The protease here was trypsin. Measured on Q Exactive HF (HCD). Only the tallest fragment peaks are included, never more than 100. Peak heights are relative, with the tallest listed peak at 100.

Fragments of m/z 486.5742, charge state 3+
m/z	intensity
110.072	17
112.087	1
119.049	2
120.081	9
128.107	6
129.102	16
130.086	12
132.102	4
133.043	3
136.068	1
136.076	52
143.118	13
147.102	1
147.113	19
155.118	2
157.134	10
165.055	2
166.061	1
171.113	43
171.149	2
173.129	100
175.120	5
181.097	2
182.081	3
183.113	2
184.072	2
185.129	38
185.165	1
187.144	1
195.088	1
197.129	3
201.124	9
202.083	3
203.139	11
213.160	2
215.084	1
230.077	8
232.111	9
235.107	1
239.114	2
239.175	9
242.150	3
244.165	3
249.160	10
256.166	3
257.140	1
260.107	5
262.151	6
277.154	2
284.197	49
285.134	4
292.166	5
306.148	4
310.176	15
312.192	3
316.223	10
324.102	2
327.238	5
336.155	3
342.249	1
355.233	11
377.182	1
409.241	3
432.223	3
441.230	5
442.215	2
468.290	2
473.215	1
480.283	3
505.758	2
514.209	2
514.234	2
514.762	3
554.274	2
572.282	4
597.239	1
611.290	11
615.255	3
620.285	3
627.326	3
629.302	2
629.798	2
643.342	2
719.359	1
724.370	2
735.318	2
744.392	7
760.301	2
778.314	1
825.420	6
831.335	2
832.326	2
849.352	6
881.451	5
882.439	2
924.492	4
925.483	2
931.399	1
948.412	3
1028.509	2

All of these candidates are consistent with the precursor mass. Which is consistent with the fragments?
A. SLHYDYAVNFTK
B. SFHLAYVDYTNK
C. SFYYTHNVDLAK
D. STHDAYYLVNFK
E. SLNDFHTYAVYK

E.

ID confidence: 99%
Interpreted peaks: 173.13 [a2] | 136.08 [Imm-Y] | 171.11 [internal AV] | 147.11 [y1] | 110.07 [Imm-H] | 129.10 [y1-18] | 310.18 [y2] | 143.12 [internal AV-28] | 130.09 [y1-17] | 120.08 [Imm-F] | 201.12 [b2] | 230.08 [internal ND] | 744.39 [y6] | 441.23 [y7^2+] | 292.17 [y2-18] | 881.45 [y7] | 572.28 [y9^2+] | 285.13 [internal FH] | 336.16 [internal TYA] | 480.28 [y4] | 202.08 [internal ND-28] | 514.76 [y8^2+] | 432.22 [y7-18^2+] | 409.24 [y3] | 620.29 [y10-18^2+] | 505.76 [y8-18^2+] | 629.80 [y10^2+ isotope] | 643.34 [y5] | 183.11 [b2-18] | 239.11 [internal HT] | 629.30 [y10^2+] | 1028.51 [y8] | 257.14 [internal FH-28] | 473.22 [internal HTYA] | 235.11 [internal YA]
Probable co-eluting peptide: LYC[+57.0215]VVTLPHDSR/3 at m/z 487.25, with 175.12 [y1] | 262.15 [y2] | 277.15 [b2] | 514.23 [y4] | 611.29 [y5] | 724.37 [y6] | 825.42 [y7] | 924.49 [y8]